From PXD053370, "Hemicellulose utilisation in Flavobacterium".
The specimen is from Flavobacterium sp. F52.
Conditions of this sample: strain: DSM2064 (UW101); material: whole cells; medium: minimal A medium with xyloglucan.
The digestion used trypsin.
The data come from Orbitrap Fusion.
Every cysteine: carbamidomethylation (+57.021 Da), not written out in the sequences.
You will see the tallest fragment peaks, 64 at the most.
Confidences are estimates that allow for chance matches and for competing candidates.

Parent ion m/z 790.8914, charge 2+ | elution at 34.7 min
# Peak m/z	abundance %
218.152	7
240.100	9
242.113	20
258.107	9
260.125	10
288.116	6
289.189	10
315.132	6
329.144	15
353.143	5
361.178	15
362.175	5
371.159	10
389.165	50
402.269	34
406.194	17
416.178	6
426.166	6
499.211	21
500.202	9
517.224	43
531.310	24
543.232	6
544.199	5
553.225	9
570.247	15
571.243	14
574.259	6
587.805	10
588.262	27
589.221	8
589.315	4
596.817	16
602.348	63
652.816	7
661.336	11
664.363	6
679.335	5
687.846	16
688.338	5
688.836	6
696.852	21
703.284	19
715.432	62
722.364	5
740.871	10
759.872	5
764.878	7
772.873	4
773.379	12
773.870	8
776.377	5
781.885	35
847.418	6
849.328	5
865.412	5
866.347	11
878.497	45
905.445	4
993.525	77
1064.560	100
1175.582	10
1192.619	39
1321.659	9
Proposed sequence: TSAEQADYLAELAAK
How sure: 0.99
Competing matches: none in contention
PTMs: none
Formula: C68H109N17O26
Precursor error: -3.0 ppm
Bond coverage: 12 of 14
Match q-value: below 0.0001
Order not fixed by the main ion series: T1-S2, A14-K15
Interpreted peaks: y2 at 218.152; b3-H2O at 242.113; EQ internal at 258.107; b3 at 260.125; SAE internal at 288.116; y3 at 289.189; AEQ internal at 329.144; b4-H2O at 371.159; b4 at 389.165; y4 at 402.269; SAEQ internal at 416.178; b5-H2O at 499.211; b5-NH3 at 500.202; b5 at 517.224; y5 at 531.310; b6-H2O at 570.247; y11-H2O²⁺ at 587.805; b6 at 588.262; y11²⁺ at 596.817; y6 at 602.348; y12-NH3²⁺ at 652.816; y12²⁺ at 661.336; y13-H2O²⁺ at 687.846; y13-NH3²⁺ at 688.338; y13-NH3²⁺ 13C at 688.836; y13²⁺ at 696.852; b7 at 703.284; y7 at 715.432; precursor-H2O²⁺ at 781.885; b8-NH3 at 849.328; b8 at 866.347; y8 at 878.497; y9 at 993.525; y10 at 1064.560; y11-NH3 at 1175.582; y11 at 1192.619; y12 at 1321.659